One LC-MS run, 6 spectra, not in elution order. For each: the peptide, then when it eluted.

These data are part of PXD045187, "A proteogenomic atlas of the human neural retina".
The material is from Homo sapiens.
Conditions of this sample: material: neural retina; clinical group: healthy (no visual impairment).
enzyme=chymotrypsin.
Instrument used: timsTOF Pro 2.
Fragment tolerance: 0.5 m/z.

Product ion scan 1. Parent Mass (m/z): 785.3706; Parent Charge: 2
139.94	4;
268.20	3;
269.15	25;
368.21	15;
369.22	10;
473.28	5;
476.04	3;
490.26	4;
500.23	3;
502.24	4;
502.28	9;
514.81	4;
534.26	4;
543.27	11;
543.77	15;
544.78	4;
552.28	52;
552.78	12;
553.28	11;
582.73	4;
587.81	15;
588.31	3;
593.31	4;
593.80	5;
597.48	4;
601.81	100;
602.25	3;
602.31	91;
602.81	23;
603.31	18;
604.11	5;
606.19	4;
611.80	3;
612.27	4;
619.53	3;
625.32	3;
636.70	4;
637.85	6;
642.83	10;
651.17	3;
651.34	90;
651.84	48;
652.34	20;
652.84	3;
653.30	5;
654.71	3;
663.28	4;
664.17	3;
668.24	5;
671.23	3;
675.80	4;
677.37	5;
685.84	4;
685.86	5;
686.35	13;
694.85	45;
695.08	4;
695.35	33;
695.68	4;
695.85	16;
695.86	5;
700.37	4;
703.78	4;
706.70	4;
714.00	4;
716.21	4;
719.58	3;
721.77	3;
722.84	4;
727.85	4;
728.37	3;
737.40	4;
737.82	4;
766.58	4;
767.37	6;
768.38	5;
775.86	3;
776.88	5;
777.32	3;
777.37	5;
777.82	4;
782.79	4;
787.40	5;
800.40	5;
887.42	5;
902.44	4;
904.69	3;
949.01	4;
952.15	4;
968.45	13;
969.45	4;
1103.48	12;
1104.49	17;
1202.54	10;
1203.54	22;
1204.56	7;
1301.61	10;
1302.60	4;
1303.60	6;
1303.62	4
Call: RTSQEPTSSEVVSY
Reliability: firm
Fragment assignments:
269.15,y2
368.21,y3
473.28,b4
543.27,b10-H2O²⁺
552.28,b10²⁺
601.81,b11²⁺
602.31,b5
651.34,b12²⁺
694.85,b13²⁺
800.40,b7
887.42,b8
968.45,y9
969.45,y9 M+1
1103.48,b10
1202.54,b11
1301.61,b12
1302.60,b12 M+1
Eluted at 17.2 min

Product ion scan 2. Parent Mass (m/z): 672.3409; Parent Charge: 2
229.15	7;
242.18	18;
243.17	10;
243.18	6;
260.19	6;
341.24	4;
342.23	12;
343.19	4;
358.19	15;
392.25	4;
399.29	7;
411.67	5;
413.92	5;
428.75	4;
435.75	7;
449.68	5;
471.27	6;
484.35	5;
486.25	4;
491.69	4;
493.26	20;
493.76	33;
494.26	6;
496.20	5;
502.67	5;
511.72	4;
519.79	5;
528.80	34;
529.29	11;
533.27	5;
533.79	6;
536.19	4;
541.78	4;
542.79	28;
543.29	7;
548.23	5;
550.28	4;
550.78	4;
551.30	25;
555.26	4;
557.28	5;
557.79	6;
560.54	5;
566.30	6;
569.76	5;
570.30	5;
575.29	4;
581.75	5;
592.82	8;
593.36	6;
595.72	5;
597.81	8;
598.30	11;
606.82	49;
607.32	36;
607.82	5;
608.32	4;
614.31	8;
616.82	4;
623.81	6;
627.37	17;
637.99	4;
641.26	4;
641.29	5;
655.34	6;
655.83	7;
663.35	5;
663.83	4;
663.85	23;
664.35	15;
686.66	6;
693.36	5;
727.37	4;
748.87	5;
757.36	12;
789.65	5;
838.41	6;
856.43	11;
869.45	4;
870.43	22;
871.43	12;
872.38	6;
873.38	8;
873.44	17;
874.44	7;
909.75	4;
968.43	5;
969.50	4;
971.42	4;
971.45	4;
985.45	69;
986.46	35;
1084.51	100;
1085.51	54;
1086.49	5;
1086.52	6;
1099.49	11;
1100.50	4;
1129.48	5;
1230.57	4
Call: IDELRNEDVQL
Reliability: firm
Fragment assignments:
229.15,b2
242.18,y2-H2O
260.19,y2
341.24,y3-H2O
342.23,y3-NH3
358.19,b3
471.27,b4
493.26,b8²⁺
493.76,y8²⁺
542.79,b9²⁺
606.82,b10²⁺ or y10-H2O²⁺
627.37,b5
856.43,y7-NH3
870.43,b7
871.43,b7 M+1
873.44,y7
874.44,y7 M+1
985.45,b8
1084.51,b9
1085.51,b9 M+1
1230.57,y10
Eluted at 24.9 min

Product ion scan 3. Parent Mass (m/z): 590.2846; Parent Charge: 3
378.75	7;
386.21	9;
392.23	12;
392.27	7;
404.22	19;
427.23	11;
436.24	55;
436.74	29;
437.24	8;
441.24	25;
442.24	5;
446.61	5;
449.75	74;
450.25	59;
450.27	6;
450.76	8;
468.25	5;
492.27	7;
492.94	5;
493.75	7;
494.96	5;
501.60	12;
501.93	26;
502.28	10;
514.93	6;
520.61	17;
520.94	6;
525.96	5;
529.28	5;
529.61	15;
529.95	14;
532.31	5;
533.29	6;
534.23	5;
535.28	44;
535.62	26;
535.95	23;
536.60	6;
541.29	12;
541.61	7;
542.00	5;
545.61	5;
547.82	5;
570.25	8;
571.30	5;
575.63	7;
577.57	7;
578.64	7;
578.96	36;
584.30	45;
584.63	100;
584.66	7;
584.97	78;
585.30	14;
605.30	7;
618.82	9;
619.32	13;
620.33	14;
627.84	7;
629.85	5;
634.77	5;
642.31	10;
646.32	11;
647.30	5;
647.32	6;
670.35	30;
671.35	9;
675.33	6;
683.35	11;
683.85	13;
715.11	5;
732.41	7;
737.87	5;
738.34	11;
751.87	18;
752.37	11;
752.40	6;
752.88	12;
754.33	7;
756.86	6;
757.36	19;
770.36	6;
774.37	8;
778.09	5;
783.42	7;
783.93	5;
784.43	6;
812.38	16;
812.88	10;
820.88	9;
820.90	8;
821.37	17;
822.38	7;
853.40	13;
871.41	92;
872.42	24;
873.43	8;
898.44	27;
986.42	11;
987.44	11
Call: KQFEHLDPQNQHTF
Reliability: firm
Fragment assignments:
386.21,b3-H2O or y3-H2O
392.23,b6²⁺
404.22,y3 or b3
436.24,y7²⁺
449.75,b7²⁺
493.75,y8²⁺
532.31,y4
533.29,b4
535.28,b13³⁺
584.63,precursor-H2O³⁺
618.82,y10²⁺
642.31,a5
646.32,y5
647.30,y5 M+1
670.35,b5
671.35,b5 M+1
683.35,y11²⁺ or b11²⁺
751.87,b12²⁺
756.86,y12²⁺
774.37,y6
783.42,b6
821.37,y13²⁺
871.41,y7
872.42,y7 M+1
898.44,b7
986.42,y8
Eluted at 16.4 min

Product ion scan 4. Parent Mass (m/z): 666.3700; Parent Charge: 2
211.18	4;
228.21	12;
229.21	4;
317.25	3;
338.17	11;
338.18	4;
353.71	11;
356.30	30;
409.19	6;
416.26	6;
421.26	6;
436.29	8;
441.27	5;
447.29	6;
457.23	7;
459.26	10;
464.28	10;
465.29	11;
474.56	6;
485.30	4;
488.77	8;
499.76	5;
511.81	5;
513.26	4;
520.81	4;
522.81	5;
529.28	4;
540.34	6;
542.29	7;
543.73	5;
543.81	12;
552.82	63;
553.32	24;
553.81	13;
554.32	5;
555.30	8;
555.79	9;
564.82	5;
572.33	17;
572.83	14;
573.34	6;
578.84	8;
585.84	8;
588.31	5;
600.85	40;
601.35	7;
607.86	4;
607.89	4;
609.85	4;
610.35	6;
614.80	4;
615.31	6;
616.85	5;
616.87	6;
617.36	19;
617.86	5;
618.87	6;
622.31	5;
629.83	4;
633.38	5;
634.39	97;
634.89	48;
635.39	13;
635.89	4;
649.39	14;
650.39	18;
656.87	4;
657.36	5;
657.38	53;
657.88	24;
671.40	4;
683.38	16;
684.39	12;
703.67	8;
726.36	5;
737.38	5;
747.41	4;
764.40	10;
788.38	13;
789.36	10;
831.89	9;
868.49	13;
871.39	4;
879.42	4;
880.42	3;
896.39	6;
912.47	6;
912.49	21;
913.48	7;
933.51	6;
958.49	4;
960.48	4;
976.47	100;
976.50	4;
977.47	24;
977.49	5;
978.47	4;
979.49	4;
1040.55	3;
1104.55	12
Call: VKKPDDGKM[+15.9949]KGL
Reliability: firm
Fragment assignments:
211.18,b2-NH3
228.21,b2
317.25,y3
338.17,b3-H2O
356.30,b3
436.29,b4-NH3
464.28,y4
540.34,a5
543.81,y10-H2O²⁺
552.82,y10²⁺
572.33,b10²⁺
600.85,b11²⁺
649.39,y6
657.38,precursor-H2O²⁺
683.38,b6
747.41,y7-NH3
764.40,y7
868.49,b8
879.42,y8
958.49,y9-H2O
976.47,y9
1104.55,y10
Eluted at 6.6 min

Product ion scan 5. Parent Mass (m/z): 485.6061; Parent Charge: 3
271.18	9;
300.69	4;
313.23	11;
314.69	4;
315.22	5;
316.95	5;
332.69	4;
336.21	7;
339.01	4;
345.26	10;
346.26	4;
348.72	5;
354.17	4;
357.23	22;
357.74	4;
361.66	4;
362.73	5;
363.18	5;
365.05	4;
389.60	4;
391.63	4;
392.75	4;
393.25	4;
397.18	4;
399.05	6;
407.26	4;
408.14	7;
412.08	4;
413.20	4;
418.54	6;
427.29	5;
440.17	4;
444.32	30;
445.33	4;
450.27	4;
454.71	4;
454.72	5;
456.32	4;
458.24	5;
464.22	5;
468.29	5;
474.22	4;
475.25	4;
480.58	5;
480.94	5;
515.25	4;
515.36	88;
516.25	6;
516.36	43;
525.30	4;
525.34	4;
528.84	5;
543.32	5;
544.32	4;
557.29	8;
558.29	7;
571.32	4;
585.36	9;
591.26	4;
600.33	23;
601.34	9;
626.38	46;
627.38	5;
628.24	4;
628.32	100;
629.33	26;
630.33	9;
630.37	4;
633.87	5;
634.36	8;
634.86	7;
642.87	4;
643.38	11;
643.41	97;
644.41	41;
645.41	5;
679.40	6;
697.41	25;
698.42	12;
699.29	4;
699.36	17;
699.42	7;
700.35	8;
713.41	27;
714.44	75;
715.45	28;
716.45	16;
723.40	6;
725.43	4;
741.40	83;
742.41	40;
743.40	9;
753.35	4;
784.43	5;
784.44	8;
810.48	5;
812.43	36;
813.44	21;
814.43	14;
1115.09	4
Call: GIDRDAIAQAVRGL
Reliability: firm
Fragment assignments:
345.26,y3
357.74,y7²⁺
427.29,y4-NH3
444.32,y4
445.33,y4 M+1
515.36,y5
516.25,y5 M+1
557.29,b5
585.36,y11²⁺
600.33,a6
626.38,y6-NH3
627.38,y6-NH3 M+1
628.32,b6
629.33,b6 M+1
642.87,y12²⁺
643.41,y6
644.41,y6 M+1
697.41,y7-NH3
698.42,y7-NH3 M+1
699.36,y13²⁺
714.44,y7
715.45,y7 M+1
741.40,b7
742.41,b7 M+1
812.43,b8
813.44,b8 M+1
Eluted at 30.2 min

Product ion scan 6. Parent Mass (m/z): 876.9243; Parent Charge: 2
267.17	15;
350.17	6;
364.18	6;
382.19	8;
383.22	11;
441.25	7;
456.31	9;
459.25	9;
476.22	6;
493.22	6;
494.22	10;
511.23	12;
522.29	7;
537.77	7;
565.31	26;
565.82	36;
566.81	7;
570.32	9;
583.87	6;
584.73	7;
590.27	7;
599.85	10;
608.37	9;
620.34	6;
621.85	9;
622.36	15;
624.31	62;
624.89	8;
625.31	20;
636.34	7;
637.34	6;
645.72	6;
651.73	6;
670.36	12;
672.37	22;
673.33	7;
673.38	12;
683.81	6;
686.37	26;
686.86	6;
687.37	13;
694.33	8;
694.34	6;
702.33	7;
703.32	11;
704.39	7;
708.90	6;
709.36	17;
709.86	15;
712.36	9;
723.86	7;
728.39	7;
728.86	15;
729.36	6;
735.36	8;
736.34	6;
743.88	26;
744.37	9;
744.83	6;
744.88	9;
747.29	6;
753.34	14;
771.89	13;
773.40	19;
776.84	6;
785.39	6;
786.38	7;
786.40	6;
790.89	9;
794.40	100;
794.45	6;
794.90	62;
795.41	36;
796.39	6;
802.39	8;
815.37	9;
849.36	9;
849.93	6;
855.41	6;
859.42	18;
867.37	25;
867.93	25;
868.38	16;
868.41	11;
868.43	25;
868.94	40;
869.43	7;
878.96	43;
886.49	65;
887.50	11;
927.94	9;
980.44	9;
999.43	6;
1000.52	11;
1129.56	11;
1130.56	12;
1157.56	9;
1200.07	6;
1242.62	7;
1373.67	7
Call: VVEKDTTINEIEDTF
Reliability: firm
Fragment assignments:
267.17,y2
364.18,y3-H2O
382.19,y3
456.31,b4
493.22,y4-H2O
494.22,y4-NH3
511.23,y4
565.31,b10²⁺
621.85,b11²⁺
624.31,y5
672.37,b6
673.33,b6 M+1
686.37,b12²⁺
735.36,y6-H2O
743.88,b13²⁺
753.34,y6
773.40,b7
794.40,b14²⁺
849.36,y7-H2O
867.37,y7
867.93,precursor-H2O²⁺
886.49,b8
887.50,b8 M+1
980.44,y8
1000.52,b9
1129.56,b10
1242.62,b11
Eluted at 31.4 min